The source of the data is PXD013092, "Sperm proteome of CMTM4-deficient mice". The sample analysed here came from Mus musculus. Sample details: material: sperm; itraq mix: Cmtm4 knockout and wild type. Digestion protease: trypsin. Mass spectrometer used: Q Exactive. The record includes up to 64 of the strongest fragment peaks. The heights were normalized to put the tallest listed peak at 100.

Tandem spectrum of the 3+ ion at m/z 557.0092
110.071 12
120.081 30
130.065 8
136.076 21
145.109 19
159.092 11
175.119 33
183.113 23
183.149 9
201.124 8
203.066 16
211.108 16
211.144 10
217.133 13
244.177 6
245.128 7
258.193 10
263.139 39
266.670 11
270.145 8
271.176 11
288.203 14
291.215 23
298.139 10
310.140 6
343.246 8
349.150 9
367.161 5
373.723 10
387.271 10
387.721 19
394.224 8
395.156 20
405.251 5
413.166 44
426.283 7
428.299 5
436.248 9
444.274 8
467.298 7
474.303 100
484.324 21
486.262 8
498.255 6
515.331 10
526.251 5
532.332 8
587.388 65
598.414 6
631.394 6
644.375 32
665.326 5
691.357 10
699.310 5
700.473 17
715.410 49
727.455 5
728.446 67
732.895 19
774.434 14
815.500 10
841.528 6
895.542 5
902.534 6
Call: (itraq4)-VVTAEAIIPFPLVR
Confidence: confident, 98%
Alternatives: n/a
PTMs: an iTRAQ 4-plex tag on the N-terminus
Monoisotopic mass: 1668.0096 Da
Share of listed intensity explained: 30%
Cleavages seen: 11 of 13
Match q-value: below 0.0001
Protein match: Protein misato homolog 1 (Msto1, Q2YDW2)
Position in protein: 353-366
Neutral mass: 1668.006 Da
Marked peaks: 120.081 F immonium; 145.109 cleaved tag; 175.119 y1; 244.177 b1; 343.246 b2; 387.271 y3; 426.283 b3-H2O; 467.298 y4-NH3; 484.324 y4; 515.331 b4; 631.394 y5; 644.375 b5; 715.410 b6; 728.446 y6; 841.528 y7